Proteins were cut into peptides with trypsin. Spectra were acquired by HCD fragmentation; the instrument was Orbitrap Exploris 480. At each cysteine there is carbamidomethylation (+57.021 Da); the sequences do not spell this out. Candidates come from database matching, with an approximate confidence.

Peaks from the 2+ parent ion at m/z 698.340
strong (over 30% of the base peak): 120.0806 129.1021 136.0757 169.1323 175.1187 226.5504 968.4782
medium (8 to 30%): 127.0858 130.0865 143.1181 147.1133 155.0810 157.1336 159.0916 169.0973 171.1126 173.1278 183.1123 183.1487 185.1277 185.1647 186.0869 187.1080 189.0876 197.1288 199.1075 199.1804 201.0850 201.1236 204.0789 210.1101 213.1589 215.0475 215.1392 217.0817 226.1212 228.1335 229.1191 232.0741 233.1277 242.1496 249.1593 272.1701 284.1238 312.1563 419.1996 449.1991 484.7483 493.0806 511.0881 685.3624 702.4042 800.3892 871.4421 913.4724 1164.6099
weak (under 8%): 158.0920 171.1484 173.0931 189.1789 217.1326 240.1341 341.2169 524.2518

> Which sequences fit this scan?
{"ACPVPADFTYVR": "99%"}

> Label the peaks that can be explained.
175.1187 is y1; 685.3624 is y5; 800.3892 is y6; 871.4421 is y7; 968.4782 is y8; 484.7483 is y8^2; 1164.6099 is y10; 232.0741 is b2; 158.0920 is y1-NH3; 204.0789 is a2; 284.1238 is internal PAD; 120.0806 is imm(F); 136.0757 is imm(Y)

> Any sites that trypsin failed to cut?
Missed cleavages: none.